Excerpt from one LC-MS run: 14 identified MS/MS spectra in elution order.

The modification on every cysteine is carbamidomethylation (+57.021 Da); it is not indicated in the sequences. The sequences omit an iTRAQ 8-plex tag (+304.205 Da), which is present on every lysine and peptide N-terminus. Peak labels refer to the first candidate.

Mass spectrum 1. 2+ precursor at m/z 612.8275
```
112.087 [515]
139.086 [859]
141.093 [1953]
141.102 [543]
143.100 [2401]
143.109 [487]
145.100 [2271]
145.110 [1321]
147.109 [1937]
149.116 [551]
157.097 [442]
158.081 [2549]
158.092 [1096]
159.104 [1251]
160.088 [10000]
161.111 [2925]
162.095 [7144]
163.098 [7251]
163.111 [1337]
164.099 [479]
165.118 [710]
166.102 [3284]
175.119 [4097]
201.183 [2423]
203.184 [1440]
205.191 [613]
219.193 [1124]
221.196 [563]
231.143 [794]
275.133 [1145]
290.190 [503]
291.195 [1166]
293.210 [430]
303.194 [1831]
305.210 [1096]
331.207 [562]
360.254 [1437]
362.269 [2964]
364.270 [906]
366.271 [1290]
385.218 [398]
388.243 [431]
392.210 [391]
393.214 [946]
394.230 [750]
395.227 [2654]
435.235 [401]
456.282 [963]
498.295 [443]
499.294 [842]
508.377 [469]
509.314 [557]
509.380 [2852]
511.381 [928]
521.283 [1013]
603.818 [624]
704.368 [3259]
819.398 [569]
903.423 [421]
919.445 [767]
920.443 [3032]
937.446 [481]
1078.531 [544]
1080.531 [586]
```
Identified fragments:
112.087	immonium R-17
158.092	y1-17
175.119	y1
305.210	cleaved tag
385.218	y3-17
521.283	b2
603.818	p-18(2+)
704.368	y7
819.398	y8
919.445	b7-18
920.443	b7-17
937.446	b7
First choice: TDSSGANLR
Confidence: 0.99
Next best: none
Elemental formula: C42[13C]7H85N16[15N]O19 | Calculated mass: 1223.6413 Da | Precursor error: -0.7 ppm | Explained intensity: 17% | Bonds covered: 4 of 8 | From protein: Uncharacterized protein (MAE_52050, B0JXY9) | Location: 118-126

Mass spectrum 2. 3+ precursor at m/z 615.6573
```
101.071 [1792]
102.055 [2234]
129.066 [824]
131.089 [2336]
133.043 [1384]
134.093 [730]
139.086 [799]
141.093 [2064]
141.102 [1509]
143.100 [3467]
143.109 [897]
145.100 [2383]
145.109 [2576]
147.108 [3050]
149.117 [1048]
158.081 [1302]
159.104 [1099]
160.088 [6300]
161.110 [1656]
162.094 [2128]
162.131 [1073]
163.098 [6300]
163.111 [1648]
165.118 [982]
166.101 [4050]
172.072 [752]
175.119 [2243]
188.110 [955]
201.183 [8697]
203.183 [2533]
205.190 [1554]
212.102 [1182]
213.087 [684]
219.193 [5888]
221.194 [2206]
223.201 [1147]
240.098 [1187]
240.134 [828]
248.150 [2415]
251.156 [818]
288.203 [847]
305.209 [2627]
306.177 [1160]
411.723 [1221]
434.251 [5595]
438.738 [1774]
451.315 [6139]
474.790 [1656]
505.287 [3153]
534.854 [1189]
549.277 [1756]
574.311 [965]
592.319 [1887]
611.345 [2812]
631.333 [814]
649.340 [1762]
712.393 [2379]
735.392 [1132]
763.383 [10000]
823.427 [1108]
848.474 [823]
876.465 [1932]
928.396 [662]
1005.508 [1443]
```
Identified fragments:
101.071	immonium Q
102.055	immonium E
133.043	immonium C(cam)
305.209	cleaved tag
306.177	y2(2+)
411.723	y4-18(2+)
434.251	b1
451.315	y1
505.287	b2
574.311	b3-18
592.319	b3
611.345	y2
631.333	b4-18
649.340	b4
712.393	y3
735.392	a5
763.383	b5
823.427	y4-17
848.474	a6
876.465	b6
1005.508	b7
First choice: EASGNLEQTCK
Confidence: 0.99
Next best: none
Elemental formula: C62[13C]14H129N21[15N]2O27S | Calculated mass: 1843.9559 Da | Precursor error: -3.2 ppm | Explained intensity: 37% | Bonds covered: 10 of 10 | From protein: 4-hydroxy-tetrahydrodipicolinate synthase (dapA, B0JL91) | Location: 168-178

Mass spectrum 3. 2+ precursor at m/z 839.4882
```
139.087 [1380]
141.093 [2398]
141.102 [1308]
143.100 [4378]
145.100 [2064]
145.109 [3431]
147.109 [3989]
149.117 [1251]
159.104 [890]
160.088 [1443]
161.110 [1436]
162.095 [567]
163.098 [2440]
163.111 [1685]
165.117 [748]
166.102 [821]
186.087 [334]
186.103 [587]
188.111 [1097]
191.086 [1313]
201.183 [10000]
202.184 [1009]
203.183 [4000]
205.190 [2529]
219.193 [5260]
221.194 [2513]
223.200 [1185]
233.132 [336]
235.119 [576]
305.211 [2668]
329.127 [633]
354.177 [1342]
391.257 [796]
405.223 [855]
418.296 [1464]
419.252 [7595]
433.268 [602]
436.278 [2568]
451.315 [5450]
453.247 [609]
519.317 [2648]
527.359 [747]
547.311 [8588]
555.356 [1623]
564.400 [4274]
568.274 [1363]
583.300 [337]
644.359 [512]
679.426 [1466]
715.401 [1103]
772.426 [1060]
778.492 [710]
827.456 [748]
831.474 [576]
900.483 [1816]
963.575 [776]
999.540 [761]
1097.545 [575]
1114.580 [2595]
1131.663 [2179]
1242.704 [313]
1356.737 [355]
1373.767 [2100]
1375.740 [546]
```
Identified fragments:
305.211	cleaved tag
354.177	int. QPAG
391.257	a1
419.252	b1
451.315	y1
453.247	int. PAGQV
519.317	a2
547.311	b2
564.400	y2
568.274	int. PAGQVD
644.359	b3
679.426	y3
715.401	b4
772.426	b5
778.492	y4
900.483	b6
963.575	y6
999.540	b7
1097.545	b8-17
1114.580	b8
1131.663	y8
1242.704	y9-17
First choice: NQPAGQVDIK
Confidence: 0.99
Next best: none
Elemental formula: C59[13C]14H124N20[15N]2O22 | Calculated mass: 1676.9671 Da | Precursor error: -3.1 ppm | Explained intensity: 40% | Bonds covered: 9 of 9 | From protein: Pyruvate/2-oxoglutarate dehydrogenase complex,dihydrolipoamide dehydrogenase (E3) component (MAE_46800, B0JUQ4) | Location: 85-94

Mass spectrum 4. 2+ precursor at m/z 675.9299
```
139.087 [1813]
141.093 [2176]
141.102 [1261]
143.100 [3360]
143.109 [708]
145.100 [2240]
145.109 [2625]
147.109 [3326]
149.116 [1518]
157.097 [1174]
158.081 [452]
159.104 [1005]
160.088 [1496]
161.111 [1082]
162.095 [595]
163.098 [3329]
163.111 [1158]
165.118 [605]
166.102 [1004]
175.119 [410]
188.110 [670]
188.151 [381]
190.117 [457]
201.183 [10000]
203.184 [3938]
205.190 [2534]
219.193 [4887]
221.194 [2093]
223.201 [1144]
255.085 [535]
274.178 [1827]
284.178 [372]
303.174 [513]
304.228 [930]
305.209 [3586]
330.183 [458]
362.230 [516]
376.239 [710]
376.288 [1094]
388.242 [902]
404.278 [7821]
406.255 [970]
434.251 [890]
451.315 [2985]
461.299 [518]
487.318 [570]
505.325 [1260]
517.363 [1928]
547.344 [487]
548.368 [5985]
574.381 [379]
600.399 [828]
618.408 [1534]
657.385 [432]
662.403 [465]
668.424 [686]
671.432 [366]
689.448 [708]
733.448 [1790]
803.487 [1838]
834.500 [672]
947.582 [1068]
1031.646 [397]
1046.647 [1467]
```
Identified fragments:
305.209	cleaved tag
376.288	a1
404.278	b1
451.315	y1
517.363	b2
548.368	y2
600.399	b3-18
618.408	b3
662.403	y3
671.432	b4-18
689.448	b4
733.448	y4
803.487	b5
834.500	y5
947.582	y6
First choice: VITANPK
Confidence: 0.99
Next best: none
Elemental formula: C47[13C]14H107N15[15N]2O16 | Calculated mass: 1349.8492 Da | Precursor error: -2.9 ppm | Explained intensity: 31% | Bonds covered: 6 of 6

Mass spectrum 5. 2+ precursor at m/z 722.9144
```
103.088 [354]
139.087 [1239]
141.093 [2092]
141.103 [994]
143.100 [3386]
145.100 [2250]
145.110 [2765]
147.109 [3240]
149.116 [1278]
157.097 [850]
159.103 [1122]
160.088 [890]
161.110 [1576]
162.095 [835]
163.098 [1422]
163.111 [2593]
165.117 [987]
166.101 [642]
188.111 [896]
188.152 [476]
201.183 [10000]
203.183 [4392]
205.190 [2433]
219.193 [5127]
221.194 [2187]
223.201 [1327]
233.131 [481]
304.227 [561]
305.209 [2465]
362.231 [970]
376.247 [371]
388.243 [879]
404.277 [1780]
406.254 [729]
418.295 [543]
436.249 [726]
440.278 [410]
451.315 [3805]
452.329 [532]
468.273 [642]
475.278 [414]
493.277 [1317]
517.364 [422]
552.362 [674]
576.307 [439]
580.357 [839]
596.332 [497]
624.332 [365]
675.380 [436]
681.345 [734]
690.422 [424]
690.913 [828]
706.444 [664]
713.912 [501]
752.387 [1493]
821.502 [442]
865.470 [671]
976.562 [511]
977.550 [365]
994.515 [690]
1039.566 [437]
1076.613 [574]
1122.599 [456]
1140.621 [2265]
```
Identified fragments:
305.209	cleaved tag
406.254	b1
451.315	y1
475.278	b2-18
580.357	y2
596.332	a3
624.332	b3
681.345	b4
713.912	p-18(2+)
752.387	b5
821.502	y5
865.470	b6
994.515	b7
1039.566	y7
First choice: TSMGAIEK
Confidence: 0.90
Next best: none
Elemental formula: C48[13C]14H109N15[15N]2O19S | Calculated mass: 1443.8217 Da | Precursor error: -5.1 ppm | Explained intensity: 16% | Bonds covered: 6 of 7 | From protein: Ribosome-recycling factor (frr, B0JKT7) | Location: 70-77

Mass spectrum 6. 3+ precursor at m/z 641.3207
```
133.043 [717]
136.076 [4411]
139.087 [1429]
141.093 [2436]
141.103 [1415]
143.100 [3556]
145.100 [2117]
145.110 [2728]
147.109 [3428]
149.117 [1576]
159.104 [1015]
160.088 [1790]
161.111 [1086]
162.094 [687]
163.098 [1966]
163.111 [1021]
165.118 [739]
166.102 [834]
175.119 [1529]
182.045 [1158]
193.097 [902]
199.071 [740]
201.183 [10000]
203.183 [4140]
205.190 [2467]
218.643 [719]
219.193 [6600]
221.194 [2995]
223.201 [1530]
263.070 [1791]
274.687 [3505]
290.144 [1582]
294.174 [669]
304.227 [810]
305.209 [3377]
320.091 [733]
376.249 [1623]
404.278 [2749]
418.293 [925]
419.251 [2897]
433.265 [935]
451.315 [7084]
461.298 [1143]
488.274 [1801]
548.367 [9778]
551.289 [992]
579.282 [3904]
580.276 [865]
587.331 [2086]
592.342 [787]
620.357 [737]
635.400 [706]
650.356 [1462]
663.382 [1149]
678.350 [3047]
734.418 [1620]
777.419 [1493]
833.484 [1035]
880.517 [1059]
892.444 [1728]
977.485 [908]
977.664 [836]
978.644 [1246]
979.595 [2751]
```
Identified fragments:
133.043	immonium C(cam)
136.076	immonium Y
274.687	y2(2+)
305.209	cleaved tag
320.091	int. DM(+15.99)G
419.251	b1
451.315	y1
548.367	y2
551.289	a2
579.282	b2
650.356	a3
678.350	b3
777.419	b4
892.444	b5
First choice: NCVVDM(+15.99)GYDPK
Confidence: 0.99
Next best: none
Elemental formula: C68[13C]14H132N20[15N]2O26S2 | Calculated mass: 1920.9535 Da | Precursor error: -6.9 ppm | Explained intensity: 33% | Bonds covered: 7 of 10 | From protein: Water-soluble carotenoid protein (MAE_18910, B0JWN3) | Location: 156-166

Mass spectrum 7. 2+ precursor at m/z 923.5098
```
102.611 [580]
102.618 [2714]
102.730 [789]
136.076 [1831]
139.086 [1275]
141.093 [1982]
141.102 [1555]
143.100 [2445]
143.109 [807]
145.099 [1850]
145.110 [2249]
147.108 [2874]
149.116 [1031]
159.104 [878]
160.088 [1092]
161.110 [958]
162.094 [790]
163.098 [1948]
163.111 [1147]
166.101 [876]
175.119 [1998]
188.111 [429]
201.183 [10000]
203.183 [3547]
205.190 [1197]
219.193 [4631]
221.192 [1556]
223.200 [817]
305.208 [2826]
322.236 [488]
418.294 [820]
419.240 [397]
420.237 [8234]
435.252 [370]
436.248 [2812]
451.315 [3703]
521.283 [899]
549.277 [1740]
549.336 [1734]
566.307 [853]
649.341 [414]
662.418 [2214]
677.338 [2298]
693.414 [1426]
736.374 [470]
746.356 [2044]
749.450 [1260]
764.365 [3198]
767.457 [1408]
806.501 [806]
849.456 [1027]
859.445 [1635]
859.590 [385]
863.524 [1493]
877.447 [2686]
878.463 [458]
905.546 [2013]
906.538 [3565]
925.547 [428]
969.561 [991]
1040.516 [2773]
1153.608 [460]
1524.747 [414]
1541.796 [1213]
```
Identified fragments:
136.076	immonium Y
305.208	cleaved tag
420.237	b1
451.315	y1
521.283	a2
549.277	b2
649.341	a3
677.338	b3
693.414	y3
736.374	a4
746.356	b4-18
764.365	b4
806.501	y4
849.456	a5
859.445	b5-18
877.447	b5
969.561	y5
1040.516	b6
1153.608	b7
First choice: DEQSIYLNQK
Confidence: 0.99
Next best: none
Elemental formula: C67[13C]14H132N20[15N]2O26 | Calculated mass: 1845.0094 Da | Precursor error: -2.3 ppm | Explained intensity: 35% | Bonds covered: 8 of 9 | From protein: Ribosome maturation factor RimP (rimP, B0JU70) | Location: 124-133

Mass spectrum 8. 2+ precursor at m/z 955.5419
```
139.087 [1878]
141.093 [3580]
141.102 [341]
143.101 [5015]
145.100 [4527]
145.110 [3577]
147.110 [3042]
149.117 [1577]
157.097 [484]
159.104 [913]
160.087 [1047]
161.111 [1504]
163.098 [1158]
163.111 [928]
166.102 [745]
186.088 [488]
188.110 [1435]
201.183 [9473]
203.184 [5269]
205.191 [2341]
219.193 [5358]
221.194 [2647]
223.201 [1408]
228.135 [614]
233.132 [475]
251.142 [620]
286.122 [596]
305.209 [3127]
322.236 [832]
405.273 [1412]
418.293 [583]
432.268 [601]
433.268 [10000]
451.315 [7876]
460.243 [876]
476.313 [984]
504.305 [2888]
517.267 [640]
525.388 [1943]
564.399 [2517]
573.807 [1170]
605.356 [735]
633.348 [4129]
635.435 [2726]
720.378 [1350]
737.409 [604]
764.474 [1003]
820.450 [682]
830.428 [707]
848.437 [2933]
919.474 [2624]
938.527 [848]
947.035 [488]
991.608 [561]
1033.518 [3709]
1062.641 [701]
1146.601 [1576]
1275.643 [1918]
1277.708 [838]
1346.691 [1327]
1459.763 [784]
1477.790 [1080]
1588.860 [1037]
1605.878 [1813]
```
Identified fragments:
186.088	int. AN
228.135	int. NL
305.209	cleaved tag
405.273	a1
433.268	b1
451.315	y1
476.313	a2
504.305	b2
564.399	y2
605.356	a3
633.348	b3
635.435	y3
720.378	b4
764.474	y4
830.428	b5-18
848.437	b5
919.474	b6
991.608	y6
1033.518	b7
1062.641	y7
1146.601	b8
1275.643	b9
1459.763	b11
First choice: QAESQANLEALK
Confidence: 0.99
Next best: none
Elemental formula: C68[13C]14H140N22[15N]2O27 | Calculated mass: 1909.0730 Da | Precursor error: -2.0 ppm | Explained intensity: 42% | Bonds covered: 11 of 11 | From protein: Uncharacterized protein (MAE_11220, B0JSQ0) | Location: 217-228

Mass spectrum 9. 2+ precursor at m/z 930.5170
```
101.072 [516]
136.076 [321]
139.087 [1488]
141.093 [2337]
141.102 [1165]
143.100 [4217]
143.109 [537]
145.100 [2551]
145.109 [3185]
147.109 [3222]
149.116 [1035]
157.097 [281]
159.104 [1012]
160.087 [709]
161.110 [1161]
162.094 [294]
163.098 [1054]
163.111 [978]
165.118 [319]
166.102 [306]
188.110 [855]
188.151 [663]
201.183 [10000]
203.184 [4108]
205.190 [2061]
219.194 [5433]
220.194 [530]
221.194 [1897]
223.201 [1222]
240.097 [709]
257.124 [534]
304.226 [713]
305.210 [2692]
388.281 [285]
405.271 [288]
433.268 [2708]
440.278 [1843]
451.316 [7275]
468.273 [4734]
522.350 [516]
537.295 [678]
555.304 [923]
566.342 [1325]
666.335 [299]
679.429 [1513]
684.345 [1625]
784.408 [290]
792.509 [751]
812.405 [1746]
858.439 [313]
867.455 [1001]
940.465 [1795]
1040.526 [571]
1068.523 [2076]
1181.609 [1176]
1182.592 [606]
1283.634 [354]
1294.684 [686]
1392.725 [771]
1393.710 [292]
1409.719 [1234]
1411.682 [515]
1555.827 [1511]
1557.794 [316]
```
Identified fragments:
101.072	immonium Q
136.076	immonium Y
305.210	cleaved tag
440.278	a1
451.316	y1
468.273	b1
537.295	b2-18
555.304	b2
566.342	y2
666.335	b3-18
679.429	y3
684.345	b3
784.408	a4
792.509	y4
812.405	b4
940.465	b5
1040.526	a6
1068.523	b6
1181.609	b7
1294.684	b8
1409.719	b9
First choice: YSEQQQLLDK
Confidence: 0.99
Next best: none
Elemental formula: C68[13C]14H134N20[15N]2O26 | Calculated mass: 1859.0250 Da | Precursor error: -3.0 ppm | Explained intensity: 35% | Bonds covered: 9 of 9 | From protein: ATPase GET3 (get3, B0JPL9) | Location: 254-263

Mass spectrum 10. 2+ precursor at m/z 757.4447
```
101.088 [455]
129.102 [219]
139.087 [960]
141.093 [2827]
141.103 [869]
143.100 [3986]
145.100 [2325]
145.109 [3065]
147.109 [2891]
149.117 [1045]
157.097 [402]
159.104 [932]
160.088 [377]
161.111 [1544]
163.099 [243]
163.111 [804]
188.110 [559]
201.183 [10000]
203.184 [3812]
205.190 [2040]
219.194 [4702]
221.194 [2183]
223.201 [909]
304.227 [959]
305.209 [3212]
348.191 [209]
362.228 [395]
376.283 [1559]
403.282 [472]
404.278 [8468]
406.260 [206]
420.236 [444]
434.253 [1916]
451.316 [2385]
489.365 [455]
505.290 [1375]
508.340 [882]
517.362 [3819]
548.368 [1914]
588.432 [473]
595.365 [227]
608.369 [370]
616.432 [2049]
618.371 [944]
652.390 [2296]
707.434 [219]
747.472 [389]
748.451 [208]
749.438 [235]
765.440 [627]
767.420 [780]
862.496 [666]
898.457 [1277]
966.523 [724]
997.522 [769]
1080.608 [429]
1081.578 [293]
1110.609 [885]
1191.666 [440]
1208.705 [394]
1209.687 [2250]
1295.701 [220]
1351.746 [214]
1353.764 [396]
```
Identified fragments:
305.209	cleaved tag
376.283	a1
404.278	b1
451.316	y1
489.365	a2
508.340	y2
517.362	b2
588.432	a3
595.365	y3
616.432	b3
652.390	y4
747.472	b4
767.420	y5
862.496	b5
898.457	y6
997.522	y7
1110.609	y8
First choice: VLVMDGSGK
Confidence: 0.99
Next best: none
Elemental formula: C52[13C]14H116N16[15N]2O19S | Calculated mass: 1512.8795 Da | Precursor error: -3.1 ppm | Explained intensity: 33% | Bonds covered: 8 of 8 | From protein: Prohibitin (MAE_49860, B0JWS1) | Location: 258-266

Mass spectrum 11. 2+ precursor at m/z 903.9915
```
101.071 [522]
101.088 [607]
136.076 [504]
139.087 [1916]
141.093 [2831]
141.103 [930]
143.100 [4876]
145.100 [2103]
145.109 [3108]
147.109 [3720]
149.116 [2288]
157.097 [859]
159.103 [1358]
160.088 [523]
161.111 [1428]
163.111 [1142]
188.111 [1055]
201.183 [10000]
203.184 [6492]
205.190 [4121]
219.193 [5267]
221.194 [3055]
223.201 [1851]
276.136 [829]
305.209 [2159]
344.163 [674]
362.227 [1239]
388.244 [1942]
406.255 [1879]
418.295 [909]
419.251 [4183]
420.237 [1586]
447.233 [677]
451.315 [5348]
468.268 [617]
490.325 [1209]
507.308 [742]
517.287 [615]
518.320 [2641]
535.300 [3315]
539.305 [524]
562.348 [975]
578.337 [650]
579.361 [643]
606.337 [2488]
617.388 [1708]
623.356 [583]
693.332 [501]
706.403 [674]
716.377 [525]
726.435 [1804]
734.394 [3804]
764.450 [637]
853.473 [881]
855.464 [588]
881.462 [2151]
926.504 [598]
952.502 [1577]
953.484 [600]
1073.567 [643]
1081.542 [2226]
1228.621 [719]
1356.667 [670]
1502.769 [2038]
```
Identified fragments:
101.071	immonium Q
305.209	cleaved tag
406.255	b1
451.315	y1
507.308	a2
517.287	b2-18
535.300	b2
562.348	y2-17
578.337	a3
606.337	b3
706.403	a4
726.435	y3
734.394	b4
881.462	b5
952.502	b6
1081.542	b7
1356.667	b9
First choice: TEAQFAEFQK
Confidence: 0.99
Next best: none
Elemental formula: C68[13C]14H127N19[15N]2O24 | Calculated mass: 1805.9773 Da | Precursor error: -4.9 ppm | Explained intensity: 26% | Bonds covered: 8 of 9 | From protein: DUF3782 domain-containing protein (MAE_39930, B0JQU6) | Location: 29-38

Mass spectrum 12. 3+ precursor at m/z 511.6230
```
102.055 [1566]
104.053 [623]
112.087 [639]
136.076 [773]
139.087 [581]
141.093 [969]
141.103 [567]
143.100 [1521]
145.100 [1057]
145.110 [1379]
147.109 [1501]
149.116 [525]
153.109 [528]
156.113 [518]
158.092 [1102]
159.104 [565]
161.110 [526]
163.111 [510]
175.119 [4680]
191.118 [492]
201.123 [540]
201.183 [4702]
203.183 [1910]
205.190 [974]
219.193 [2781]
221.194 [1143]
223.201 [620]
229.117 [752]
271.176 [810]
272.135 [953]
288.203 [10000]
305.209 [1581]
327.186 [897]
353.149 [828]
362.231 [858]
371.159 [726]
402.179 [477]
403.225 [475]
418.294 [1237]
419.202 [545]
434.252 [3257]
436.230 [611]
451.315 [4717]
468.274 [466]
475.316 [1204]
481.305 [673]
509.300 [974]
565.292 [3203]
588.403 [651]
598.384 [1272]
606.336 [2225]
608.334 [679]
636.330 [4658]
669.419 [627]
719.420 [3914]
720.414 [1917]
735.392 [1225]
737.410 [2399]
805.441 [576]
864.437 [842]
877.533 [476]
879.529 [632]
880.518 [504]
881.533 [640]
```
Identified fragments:
102.055	immonium E
104.053	immonium M
305.209	cleaved tag
434.252	b1
451.315	y1
565.292	b2
598.384	y2
608.334	a3
636.330	b3
669.419	y3
735.392	b4
864.437	b5
First choice: EMAVEAFK
Confidence: 0.99
Next best: none
Elemental formula: C55[13C]14H113N15[15N]2O19S | Calculated mass: 1531.8530 Da | Precursor error: -3.8 ppm | Explained intensity: 26% | Bonds covered: 7 of 7 | From protein: D-alanine--D-alanine ligase (ddl, B0JHC1) | Location: 279-286

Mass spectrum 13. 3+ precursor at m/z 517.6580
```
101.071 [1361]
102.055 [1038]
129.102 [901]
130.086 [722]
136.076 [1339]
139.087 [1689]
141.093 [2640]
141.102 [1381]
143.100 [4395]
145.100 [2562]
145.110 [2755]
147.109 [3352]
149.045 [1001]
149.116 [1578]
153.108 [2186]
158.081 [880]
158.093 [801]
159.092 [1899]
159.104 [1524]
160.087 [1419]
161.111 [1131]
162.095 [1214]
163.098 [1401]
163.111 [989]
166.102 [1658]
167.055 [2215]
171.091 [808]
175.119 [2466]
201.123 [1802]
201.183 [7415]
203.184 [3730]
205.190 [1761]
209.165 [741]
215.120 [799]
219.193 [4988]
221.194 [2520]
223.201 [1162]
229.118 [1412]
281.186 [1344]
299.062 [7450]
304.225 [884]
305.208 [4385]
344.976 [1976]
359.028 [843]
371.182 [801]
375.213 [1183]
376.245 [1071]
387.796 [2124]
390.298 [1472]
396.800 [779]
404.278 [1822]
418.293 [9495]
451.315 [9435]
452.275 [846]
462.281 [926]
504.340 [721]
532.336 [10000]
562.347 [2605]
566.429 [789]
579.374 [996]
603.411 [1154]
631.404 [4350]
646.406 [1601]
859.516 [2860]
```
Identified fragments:
101.071	immonium Q
305.208	cleaved tag
390.298	a1
418.293	b1
451.315	y1
452.275	y5-17(2+)
504.340	a2
532.336	b2
562.347	y2-17
579.374	y2
603.411	a3
631.404	b3
859.516	b5
First choice: LNVLDLQK
Confidence: 0.99
Next best: none
Elemental formula: C56[13C]14H123N17[15N]2O19 | Calculated mass: 1549.9653 Da | Precursor error: -8.5 ppm | Explained intensity: 34% | Bonds covered: 6 of 7 | From protein: 1,4-dihydroxy-2-naphthoyl-CoA synthase (menB, B0JUG0) | Location: 98-105

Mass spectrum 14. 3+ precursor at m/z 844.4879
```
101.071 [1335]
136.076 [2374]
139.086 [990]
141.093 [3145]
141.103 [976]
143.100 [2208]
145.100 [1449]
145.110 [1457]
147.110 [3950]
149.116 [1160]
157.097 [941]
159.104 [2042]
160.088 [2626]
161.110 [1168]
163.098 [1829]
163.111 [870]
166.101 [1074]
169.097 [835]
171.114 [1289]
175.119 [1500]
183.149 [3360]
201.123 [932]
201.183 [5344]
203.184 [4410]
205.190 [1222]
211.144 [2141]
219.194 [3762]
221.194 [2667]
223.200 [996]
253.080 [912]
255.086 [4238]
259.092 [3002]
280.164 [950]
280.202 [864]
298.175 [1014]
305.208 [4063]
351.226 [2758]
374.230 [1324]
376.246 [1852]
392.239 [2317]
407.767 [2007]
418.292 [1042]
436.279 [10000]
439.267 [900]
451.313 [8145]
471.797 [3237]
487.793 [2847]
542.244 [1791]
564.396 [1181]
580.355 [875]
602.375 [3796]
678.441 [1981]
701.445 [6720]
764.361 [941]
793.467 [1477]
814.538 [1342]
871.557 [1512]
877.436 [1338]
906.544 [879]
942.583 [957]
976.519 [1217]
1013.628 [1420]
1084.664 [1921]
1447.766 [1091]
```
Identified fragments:
280.164	int. PLS-18
298.175	int. PLS
305.208	cleaved tag
392.239	b1
451.313	y1
542.244	int. PLSED
564.396	y2
602.375	b3
678.441	y3
701.445	b4
793.467	y4
814.538	b5
871.557	b6
906.544	y5
942.583	b7
1013.628	b8
1084.664	b9
1447.766	y10
First choice: SPLVIGAAAPLSEDIDNIK
Confidence: 0.99
Next best: none
Elemental formula: C99[13C]14H191N27[15N]2O35 | Calculated mass: 2530.4468 Da | Precursor error: -1.9 ppm | Explained intensity: 30% | Bonds covered: 13 of 18 | From protein: Dihydroorotate dehydrogenase (MAE_38150, B0JPR3) | Location: 14-32

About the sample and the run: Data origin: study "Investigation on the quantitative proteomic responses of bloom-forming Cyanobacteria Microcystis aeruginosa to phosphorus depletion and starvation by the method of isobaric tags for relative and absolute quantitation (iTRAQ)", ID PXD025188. Sampled organism(s): Microcystis aeruginosa. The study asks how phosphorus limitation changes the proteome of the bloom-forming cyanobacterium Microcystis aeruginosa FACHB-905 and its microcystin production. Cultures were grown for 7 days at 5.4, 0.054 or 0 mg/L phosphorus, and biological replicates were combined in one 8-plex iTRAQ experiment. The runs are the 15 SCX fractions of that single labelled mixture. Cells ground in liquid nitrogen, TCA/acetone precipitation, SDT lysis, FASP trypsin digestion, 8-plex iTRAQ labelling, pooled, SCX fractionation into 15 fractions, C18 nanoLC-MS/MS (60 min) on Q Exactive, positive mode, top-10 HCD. Experimental condition: strain: FACHB-905; material: cells; medium: BG-11 with varied phosphorus; time: 7 days; mixed conditions: phosphorus 5.4 mg/L (2 replicates), 0.054 mg/L (3 replicates), 0 mg/L (3 replicates); fraction: SCX fraction 7. Digestion: trypsin. The peptide ions were fragmented by HCD; the mass spectrometer was Q Exactive HF.